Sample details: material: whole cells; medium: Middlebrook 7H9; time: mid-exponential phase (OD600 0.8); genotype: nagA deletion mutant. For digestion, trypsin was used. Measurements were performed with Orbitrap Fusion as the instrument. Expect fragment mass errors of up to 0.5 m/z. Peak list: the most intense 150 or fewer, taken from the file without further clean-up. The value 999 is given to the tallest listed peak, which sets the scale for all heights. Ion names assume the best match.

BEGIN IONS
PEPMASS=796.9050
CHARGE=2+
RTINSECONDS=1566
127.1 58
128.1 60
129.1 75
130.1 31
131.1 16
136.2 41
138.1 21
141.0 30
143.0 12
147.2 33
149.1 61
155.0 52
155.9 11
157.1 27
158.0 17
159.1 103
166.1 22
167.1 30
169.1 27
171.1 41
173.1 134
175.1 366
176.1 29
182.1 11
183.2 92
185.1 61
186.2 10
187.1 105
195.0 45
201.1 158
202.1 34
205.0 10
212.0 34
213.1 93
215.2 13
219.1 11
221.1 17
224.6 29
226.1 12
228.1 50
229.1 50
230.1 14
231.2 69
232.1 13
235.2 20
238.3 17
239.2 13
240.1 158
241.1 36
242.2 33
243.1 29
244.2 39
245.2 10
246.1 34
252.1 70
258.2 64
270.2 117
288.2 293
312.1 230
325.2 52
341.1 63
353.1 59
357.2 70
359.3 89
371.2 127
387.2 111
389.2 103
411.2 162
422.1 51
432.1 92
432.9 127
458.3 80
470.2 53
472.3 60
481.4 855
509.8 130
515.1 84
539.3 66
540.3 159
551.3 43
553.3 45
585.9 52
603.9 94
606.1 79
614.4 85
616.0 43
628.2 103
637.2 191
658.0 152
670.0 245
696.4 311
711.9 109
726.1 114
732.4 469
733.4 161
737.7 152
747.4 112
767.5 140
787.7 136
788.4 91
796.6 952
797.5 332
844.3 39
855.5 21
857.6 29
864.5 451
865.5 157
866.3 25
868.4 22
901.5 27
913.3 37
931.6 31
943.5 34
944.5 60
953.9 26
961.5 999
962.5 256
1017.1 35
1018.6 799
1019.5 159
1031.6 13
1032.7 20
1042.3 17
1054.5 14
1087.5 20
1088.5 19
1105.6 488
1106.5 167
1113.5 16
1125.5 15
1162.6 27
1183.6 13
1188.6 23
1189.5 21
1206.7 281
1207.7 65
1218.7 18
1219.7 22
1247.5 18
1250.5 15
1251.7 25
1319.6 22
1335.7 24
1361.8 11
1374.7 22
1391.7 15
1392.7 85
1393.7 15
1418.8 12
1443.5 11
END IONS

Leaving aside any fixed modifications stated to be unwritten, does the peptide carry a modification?
None.

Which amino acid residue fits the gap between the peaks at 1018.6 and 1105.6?
For a gap of 87.0, the match is serine (S), with residue mass 87.0.

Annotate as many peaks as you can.
175.1 → y1 +R
312.1 → y2 +H
411.2 → y3 +V
540.3 → y4 +E
696.4 → y6 +GV
767.5 → y7 +A
864.5 → y8 +P
432.9 → y8²⁺
961.5 → y9 +P
481.4 → y9²⁺
1018.6 → y10 +G
509.8 → y10²⁺
1105.6 → y11 +S
553.3 → y11²⁺
1206.7 → y12 +T
603.9 → y12²⁺
1335.7 → y13 +E
1392.7 → y14 +G
747.4 → y15²⁺ +T
201.1 → b2 +VT
258.2 → b3 +G
387.2 → b4 +E
157.1 → y1-H2O
943.5 → y9-H2O
944.5 → y9-NH3
1188.6 → y12-H2O
1374.7 → y14-H2O
183.2 → b2-H2O
240.1 → b3-H2O
470.2 → b5-H2O
614.4 → b7-H2O
173.1 → a2
787.7 → parent-H2O²⁺
865.5 → y8 M+1
962.5 → y9 M+1
1019.5 → y10 M+1
1106.5 → y11 M+1
1207.7 → y12 M+1
1393.7 → y14 M+1

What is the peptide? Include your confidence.
VTGETSGPPAGVEVHR
Assignment confidence: 0.99